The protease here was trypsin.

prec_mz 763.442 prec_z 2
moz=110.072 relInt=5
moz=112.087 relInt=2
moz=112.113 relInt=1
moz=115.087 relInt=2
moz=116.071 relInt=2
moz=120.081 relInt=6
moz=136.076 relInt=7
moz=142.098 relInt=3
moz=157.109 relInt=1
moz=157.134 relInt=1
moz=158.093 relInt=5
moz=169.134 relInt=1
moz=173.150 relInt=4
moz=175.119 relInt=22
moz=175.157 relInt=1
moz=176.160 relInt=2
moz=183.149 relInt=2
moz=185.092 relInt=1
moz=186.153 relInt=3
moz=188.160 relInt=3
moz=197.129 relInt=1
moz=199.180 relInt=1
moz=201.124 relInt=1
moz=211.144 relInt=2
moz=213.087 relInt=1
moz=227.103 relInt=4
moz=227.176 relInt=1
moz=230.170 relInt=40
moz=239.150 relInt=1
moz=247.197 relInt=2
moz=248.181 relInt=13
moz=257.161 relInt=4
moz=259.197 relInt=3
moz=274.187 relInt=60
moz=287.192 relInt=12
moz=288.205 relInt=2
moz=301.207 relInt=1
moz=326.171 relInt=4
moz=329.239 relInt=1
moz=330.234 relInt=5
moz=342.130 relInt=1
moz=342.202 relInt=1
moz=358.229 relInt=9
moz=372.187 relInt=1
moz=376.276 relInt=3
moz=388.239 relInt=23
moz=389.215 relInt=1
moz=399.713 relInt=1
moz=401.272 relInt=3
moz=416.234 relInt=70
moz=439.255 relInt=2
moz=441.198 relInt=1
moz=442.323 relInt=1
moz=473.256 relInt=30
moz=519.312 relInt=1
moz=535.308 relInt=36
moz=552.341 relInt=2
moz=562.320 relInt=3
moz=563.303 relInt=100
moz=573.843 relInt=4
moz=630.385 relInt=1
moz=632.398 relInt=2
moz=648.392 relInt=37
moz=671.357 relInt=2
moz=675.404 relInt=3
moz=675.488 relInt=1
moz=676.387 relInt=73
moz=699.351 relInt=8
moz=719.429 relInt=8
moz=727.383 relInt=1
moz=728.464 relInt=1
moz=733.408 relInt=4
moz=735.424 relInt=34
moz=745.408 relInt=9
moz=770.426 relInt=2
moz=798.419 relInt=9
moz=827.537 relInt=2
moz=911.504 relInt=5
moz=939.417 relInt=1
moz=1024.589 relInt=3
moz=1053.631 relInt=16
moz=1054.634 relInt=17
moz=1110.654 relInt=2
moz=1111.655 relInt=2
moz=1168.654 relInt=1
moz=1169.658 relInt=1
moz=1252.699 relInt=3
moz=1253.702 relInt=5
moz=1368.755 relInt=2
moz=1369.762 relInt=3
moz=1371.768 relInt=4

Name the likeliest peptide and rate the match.
[TMT6plex]-QDPEVLLIDVR - 99%

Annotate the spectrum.
112.09 -> immonium R-NH3, 157.11 -> y1-H2O, 158.09 -> y1-NH3, 175.12 -> y1, 230.17 -> intact tag, 257.16 -> y2-NH3, 274.19 -> y2, 326.17 -> PEV internal, 330.23 -> a1, 342.13 -> DPE internal, 342.20 -> EVL internal, 358.23 -> b1, 372.19 -> y3-NH3, 389.22 -> y3, 439.26 -> PEVL internal, 441.20 -> DPEV internal, 473.26 -> b2, 552.34 -> PEVLL internal, 671.36 -> a4, 699.35 -> b4, 728.46 -> y6, 770.43 -> a5, 798.42 -> b5, 827.54 -> y7, 911.50 -> b6, 1024.59 -> b7, 1053.63 -> y9, 1054.63 -> y9 M+1, 1168.65 -> y10, 1169.66 -> y10 M+1, 1252.70 -> b9

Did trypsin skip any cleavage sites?
Zero.

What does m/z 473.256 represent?
m/z 473.256: b2, the first 2 residues (QD), charge 1+.

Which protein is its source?
Rhodanese-like (Synpcc7942_0158, Q31RX9), residues 296 to 306 (other genes whose proteins hold it: 2).